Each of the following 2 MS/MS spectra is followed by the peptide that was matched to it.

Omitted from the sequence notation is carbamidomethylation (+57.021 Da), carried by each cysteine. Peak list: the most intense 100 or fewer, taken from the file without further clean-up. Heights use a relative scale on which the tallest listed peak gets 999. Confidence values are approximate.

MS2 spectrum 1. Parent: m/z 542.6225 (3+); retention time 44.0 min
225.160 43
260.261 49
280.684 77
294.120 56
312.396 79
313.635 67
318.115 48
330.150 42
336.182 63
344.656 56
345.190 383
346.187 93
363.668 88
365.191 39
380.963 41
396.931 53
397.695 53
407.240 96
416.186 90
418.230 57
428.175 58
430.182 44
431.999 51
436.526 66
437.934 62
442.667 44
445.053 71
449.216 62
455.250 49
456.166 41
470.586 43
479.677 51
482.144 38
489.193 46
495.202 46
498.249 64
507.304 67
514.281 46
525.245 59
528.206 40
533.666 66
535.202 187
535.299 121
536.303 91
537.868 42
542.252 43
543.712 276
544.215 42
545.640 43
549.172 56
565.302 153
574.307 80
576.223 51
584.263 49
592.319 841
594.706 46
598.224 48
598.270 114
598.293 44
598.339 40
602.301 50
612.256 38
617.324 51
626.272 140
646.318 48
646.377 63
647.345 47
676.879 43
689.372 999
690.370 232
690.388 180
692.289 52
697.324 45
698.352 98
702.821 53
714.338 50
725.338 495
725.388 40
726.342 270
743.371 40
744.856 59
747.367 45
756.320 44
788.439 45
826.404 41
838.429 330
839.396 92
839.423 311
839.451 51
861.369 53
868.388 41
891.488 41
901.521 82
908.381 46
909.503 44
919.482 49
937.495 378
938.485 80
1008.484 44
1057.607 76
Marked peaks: 313.64: b6(2+), 345.19: y7(2+), 365.19: int(AHGV), 407.24: int(HGVL), 456.17: int(CSAH), 535.30: y5, 592.32: y6, 626.27: b6, 676.88: y14(2+), 689.37: y7, 690.37: y7 iso1, 725.34: b7, 726.34: b7 iso1, 788.44: y8, 838.43: b8, 901.52: y9, 919.48: b9-H2O, 937.50: b9, 1057.61: y11
Candidate peptides:
  LCSAHGVLVPGGFGVR (99%)
Stretches of unproven order: L1-C2, S3-H5, G12-R16

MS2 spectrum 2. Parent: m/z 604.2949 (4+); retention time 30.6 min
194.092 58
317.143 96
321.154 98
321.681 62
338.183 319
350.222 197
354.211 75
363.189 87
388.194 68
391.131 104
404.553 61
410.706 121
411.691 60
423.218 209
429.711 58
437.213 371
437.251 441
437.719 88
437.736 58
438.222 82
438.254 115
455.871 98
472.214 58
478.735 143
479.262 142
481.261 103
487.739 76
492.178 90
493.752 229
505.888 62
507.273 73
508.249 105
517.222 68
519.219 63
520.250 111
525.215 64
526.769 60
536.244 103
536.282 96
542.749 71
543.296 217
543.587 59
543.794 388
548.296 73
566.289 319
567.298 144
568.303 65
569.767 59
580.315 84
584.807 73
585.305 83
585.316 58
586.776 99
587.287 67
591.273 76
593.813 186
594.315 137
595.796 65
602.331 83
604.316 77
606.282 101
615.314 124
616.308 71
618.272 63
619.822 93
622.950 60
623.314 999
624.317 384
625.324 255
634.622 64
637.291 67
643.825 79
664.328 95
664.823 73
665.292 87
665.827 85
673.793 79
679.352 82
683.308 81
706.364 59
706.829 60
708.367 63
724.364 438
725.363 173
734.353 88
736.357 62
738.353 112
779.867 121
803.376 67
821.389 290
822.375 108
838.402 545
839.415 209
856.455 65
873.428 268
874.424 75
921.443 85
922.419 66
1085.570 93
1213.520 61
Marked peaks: 321.15: y2-NH3, 338.18: y2, 350.22: b3, 391.13: int(TCE), 410.71: y7-H2O(2+), 437.21: b8(2+), 437.25: y3, 437.72: b8(2+) iso1, 438.22: b8(2+) iso2, 479.26: b4, 492.18: int(TCET), 493.75: b9(2+), 543.30: b10(2+), 566.29: y4, 567.30: y4 iso1, 568.30: y4 iso2, 584.81: b11-H2O(2+), 585.31: b11-H2O(2+) iso1, 593.81: b11(2+), 594.32: b11(2+) iso1, 606.28: y5-NH3, 623.31: y5, 624.32: y5 iso1, 625.32: y5 iso2, 665.29: y11(2+), 679.35: b6, 706.36: y6-H2O, 708.37: a7, 724.36: y6, 725.36: y6 iso1, 736.36: b7, 738.35: b13(2+), 779.87: b14-H2O(2+), 821.39: y7-NH3, 838.40: y7, 873.43: b8, 874.42: b8 iso1, 921.44: y8-H2O, 922.42: y8-NH3, 1085.57: b10
Candidate peptides:
  VLHEAEGHIVTCETNTGEVYR (99%)
Stretches of unproven order: V1-H3, A5-E6, C12-E13, Y20-R21

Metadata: The sample was sourced from Homo sapiens. The study asks which C-terminal tail residues of glucagon-family class B1 GPCRs (GCGR, GIPR, GLP-1R) become phosphorylated after agonist stimulation. In this bottom-up dataset, HEK293-derived cells transiently expressing FLAG-tagged GCGR or GIPR were stimulated for 10 min with 1 µM native peptide agonist or DMSO vehicle. In a further GCGR experiment, cells were treated with a biotinylated agonist or antagonist and the receptor was enriched on streptavidin. Receptors were immunoprecipitated or enriched and digested with trypsin for phosphopeptide quantification. Digestion protease: trypsin.